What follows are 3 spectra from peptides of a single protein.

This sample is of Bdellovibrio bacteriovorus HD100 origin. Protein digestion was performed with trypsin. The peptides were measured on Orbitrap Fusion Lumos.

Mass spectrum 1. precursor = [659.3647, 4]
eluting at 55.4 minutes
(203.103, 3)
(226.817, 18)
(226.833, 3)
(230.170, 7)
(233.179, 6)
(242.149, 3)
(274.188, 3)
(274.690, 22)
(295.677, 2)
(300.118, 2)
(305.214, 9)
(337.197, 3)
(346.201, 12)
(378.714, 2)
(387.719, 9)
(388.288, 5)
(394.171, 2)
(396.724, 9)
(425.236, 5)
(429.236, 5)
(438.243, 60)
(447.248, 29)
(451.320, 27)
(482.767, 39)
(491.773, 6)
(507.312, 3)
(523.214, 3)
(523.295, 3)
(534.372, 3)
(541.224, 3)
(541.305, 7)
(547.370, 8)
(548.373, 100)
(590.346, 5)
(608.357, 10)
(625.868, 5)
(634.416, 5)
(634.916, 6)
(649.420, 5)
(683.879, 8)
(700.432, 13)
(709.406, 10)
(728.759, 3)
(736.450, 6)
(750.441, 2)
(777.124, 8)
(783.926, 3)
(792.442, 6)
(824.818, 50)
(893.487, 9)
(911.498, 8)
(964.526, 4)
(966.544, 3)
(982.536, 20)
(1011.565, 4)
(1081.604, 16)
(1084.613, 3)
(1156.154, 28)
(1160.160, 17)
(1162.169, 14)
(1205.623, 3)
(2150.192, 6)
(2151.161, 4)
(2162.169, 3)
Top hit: (tmtpro)-TTTTTTAVLQGTSTTESTPK(tmtpro)
Assignment confidence: 0.99
Annotation: y1 451.320, y2 548.373, y2^2 274.690, y3 649.420, y4 736.450, y6 966.544, b2 507.312, b3 608.357, b4 709.406, b6 911.498, b7 982.536, b8 1081.604, b3-H2O 590.346, b5-H2O 792.442, b6-H2O 893.487, b7-H2O 964.526, tag ion 305.214

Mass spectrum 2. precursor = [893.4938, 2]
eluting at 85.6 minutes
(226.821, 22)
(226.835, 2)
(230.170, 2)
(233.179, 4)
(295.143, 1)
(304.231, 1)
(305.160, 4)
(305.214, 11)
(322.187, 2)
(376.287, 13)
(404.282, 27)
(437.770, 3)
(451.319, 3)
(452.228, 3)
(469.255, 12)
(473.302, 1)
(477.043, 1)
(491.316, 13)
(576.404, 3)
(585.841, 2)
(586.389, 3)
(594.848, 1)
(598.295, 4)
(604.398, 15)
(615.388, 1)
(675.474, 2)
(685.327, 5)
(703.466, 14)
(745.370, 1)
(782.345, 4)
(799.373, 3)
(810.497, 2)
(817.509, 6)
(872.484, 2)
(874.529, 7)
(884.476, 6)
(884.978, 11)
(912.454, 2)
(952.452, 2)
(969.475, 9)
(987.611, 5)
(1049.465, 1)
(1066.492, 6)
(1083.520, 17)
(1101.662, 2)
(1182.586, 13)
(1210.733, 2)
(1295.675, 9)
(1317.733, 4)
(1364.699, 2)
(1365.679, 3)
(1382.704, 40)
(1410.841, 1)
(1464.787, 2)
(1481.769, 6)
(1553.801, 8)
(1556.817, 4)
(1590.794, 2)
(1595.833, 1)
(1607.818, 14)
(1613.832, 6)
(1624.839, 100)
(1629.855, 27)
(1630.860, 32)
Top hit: (tmtpro)-VSLVNGLNSEFFR
Assignment confidence: 0.99
Annotation: y2 322.187, y3 469.255, y4 598.295, y5 685.327, y6 799.373, y7 912.454, y8 969.475, y9 1083.520, y10 1182.586, y11 1295.675, y12 1382.704, b1 404.282, b2 491.316, b3 604.398, b4 703.466, b5 817.509, b6 874.529, b7 987.611, b8 1101.662, b10 1317.733, b11 1464.787, y2-NH3 305.160, y3-NH3 452.228, y6-NH3 782.345, y8-NH3 952.452, y9-NH3 1066.492, y12-H2O 1364.699, y12-NH3 1365.679, b2-H2O 473.302, b3-H2O 586.389, a1 376.287, a3 576.404, a4 675.474, precursor-NH3^2 884.978, int(FF) 295.143, tag ion 305.214

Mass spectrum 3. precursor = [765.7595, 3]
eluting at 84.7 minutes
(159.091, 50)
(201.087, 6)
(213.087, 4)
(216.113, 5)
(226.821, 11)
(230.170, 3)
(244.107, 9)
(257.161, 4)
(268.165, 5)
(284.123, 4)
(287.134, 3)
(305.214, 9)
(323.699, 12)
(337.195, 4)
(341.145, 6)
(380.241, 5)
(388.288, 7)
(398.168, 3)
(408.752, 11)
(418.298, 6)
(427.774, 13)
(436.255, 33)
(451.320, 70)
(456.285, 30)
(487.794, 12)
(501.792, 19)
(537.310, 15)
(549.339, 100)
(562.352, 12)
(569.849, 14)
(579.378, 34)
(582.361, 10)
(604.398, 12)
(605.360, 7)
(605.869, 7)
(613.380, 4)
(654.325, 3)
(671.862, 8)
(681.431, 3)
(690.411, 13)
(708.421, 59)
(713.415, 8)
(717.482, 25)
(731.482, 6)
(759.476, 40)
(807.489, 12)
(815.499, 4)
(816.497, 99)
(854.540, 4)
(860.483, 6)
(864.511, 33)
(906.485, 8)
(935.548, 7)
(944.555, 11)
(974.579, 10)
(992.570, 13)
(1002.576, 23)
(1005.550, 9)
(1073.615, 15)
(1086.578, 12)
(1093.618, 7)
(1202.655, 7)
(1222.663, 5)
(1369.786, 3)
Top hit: (tmtpro)-MIPLGWAETGAGVEQK(tmtpro)
Assignment confidence: 0.99
Annotation: y1 451.320, y2 579.378, y3 708.421, y4 807.489, y5 864.511, y6 935.548, y7 992.570, y8 1093.618, y9 1222.663, b1 436.255, b2 549.339, b4 759.476, b5 816.497, b6 1002.576, b7 1073.615, b8 1202.655, y2-NH3 562.352, y3-H2O 690.411, a4 731.482, a6 974.579, int(AE) 201.087, int(GW-CO) 216.113, int(GW) 244.107, int(PLG) 268.165, int(TGAG) 287.134, int(PLGWAE) 654.325, immonium W 159.091, tag ion 305.214

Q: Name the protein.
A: Porin (Bd0574, Q6MQA4).

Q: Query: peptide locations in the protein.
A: TTTTTTAVLQGTSTTESTPK (21-40), MIPLGWAETGAGVEQK (203-218), VSLVNGLNSEFFR (226-238).

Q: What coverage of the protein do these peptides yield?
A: The peptides include 49 of the 448 residues of the protein (11%).